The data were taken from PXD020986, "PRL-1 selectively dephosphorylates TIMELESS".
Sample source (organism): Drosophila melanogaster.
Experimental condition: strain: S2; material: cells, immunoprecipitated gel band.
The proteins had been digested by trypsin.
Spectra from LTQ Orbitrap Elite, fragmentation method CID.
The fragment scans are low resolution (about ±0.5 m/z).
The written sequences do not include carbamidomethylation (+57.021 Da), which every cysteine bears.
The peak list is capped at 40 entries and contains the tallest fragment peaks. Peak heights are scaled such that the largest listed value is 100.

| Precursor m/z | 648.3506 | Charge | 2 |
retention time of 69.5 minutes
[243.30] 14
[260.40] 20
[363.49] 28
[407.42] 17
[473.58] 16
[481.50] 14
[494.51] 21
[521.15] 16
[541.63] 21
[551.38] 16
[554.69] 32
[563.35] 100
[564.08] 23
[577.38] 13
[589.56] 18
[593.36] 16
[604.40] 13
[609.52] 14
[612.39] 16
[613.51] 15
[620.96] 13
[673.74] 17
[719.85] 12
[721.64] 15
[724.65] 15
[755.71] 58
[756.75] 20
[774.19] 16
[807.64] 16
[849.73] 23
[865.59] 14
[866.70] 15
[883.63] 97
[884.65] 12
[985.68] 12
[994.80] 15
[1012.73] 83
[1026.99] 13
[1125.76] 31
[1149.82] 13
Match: GILEQNFSFLK, probability 99%
Intensity explained: 57%; Backbone bonds with an ion: 8 of 10; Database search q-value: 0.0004; Protein match: Kismet, isoform C (kis, B7Z002); Organism: Drosophila melanogaster; Observed mass: 1294.687 Da
Annotation:
243.30  y2-NH3
260.40  y2
407.42  y3
494.51  y4
541.63  b5
554.69  y9-H2O^2
563.35  y9^2
755.71  y6
756.75  y6+i
883.63  y7
884.65  y7+i
1012.73  y8
1125.76  y9
1149.82  b10